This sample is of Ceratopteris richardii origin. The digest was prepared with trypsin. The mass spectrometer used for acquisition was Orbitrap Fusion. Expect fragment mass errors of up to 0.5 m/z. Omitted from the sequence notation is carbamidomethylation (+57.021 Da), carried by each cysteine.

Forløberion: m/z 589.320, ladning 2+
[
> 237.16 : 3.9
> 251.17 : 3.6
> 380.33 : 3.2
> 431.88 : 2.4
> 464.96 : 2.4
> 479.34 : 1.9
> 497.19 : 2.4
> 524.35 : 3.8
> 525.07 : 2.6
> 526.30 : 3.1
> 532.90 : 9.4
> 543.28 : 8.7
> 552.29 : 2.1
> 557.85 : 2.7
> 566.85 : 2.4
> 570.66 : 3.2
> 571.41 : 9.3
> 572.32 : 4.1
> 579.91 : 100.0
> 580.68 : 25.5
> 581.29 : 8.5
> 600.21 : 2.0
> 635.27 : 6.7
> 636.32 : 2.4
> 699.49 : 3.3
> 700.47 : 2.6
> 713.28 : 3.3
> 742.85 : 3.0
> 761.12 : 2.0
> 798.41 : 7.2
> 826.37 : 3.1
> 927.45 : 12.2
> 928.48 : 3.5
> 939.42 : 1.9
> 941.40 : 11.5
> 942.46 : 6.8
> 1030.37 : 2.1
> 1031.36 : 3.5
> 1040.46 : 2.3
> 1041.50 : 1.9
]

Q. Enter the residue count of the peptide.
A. 11 residues in total.

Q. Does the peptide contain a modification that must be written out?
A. No, there is none to report.

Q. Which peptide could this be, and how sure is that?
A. HVDIGIPANNK, probability 0.99

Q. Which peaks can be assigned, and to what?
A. y5 at 543.28, y7 +GI at 713.28, y8 +I at 826.37, y9 +D at 941.40, y10 +V at 1040.46, b2 +HV at 237.16, b6 at 635.27, b10 at 1031.36, p-H2O++ at 579.91, p-NH3++ at 581.29, b6 isotope at 636.32, y9 isotope at 942.46

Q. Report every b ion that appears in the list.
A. b2, b6 and b10.